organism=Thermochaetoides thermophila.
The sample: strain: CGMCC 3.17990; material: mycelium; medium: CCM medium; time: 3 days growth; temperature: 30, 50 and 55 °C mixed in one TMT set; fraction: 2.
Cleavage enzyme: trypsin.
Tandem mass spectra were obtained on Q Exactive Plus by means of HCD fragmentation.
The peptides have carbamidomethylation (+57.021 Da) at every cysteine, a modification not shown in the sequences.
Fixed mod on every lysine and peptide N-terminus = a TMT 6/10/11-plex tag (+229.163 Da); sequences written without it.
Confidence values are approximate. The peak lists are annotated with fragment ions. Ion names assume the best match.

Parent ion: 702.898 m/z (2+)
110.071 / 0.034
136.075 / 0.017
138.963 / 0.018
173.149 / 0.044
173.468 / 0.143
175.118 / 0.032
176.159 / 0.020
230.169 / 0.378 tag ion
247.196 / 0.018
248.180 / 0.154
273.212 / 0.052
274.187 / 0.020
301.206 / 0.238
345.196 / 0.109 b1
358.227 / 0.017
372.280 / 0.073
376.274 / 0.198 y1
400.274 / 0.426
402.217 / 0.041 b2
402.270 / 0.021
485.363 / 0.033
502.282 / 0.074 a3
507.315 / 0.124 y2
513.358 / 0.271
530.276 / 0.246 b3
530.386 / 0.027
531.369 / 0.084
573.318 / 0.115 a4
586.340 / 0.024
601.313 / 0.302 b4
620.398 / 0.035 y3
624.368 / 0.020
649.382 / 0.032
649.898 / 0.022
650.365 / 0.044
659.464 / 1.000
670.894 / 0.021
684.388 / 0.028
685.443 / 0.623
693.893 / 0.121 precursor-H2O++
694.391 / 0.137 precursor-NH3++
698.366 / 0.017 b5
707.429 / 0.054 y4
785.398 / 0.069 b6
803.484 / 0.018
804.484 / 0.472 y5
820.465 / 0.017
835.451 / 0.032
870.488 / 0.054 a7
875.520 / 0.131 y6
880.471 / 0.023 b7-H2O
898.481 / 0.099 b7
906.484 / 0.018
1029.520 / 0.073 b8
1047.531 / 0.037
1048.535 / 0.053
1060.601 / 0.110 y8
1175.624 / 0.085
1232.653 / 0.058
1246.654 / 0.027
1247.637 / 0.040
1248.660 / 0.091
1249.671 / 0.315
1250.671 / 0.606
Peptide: DGQAPSIMK
Posterior probability: 0.99
Other candidates: none
PTMs: only the fixed ones | Cleavages seen: 8 of 8 | Species: Chaetomium thermophilum | Precursor neutral mass: 1403.781 Da | Order not shown by the fragments: none